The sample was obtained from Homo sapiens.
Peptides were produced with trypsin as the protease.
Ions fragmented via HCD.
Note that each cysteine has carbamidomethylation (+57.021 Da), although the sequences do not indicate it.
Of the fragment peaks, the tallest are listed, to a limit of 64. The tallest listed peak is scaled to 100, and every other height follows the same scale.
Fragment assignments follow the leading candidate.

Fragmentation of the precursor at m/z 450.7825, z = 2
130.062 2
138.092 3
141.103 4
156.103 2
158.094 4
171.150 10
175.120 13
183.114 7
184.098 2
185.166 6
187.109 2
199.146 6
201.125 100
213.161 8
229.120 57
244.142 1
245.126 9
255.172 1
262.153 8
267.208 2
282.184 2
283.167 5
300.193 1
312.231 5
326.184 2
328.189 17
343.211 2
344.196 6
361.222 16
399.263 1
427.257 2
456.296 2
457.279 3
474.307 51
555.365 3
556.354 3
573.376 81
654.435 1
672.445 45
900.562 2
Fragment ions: {"y1-NH3+": 158.094, "internal VV-CO": 171.150, "y1+": 175.120, "internal LV-CO": 185.166, "internal VS": 187.109, "internal VV": 199.146, "a2+": 201.125, "internal LV": 213.161, "b2+": 229.120, "y2-H2O+": 244.142, "y2-NH3+": 245.126, "y2+": 262.153, "a3+": 300.193, "internal LVV": 312.231, "b3+": 328.189, "y3-H2O+": 343.211, "y3-NH3+": 344.196, "y3+": 361.222, "a4+": 399.263, "b4+": 427.257, "y4-H2O+": 456.296, "y4-NH3+": 457.279, "y4+": 474.307, "y5-H2O+": 555.365, "y5-NH3+": 556.354, "y5+": 573.376, "y6-H2O+": 654.435, "y6+": 672.445, "precursor+": 900.562}
Assignment: DLVVLVSR
Confidence in the match: near certain, 99%
Also possible: none found
Molecular formula: C40H73N11O12
Theoretical neutral mass: 899.5440 Da
Share of listed intensity explained: 94%
Cleavages seen: 6 of 7
Source protein: Acetyl-coenzyme A thioesterase (ACOT12, Q8WYK0)
Location: 450-457
Species: Homo sapiens
Residues whose order the peaks leave open: D1-L2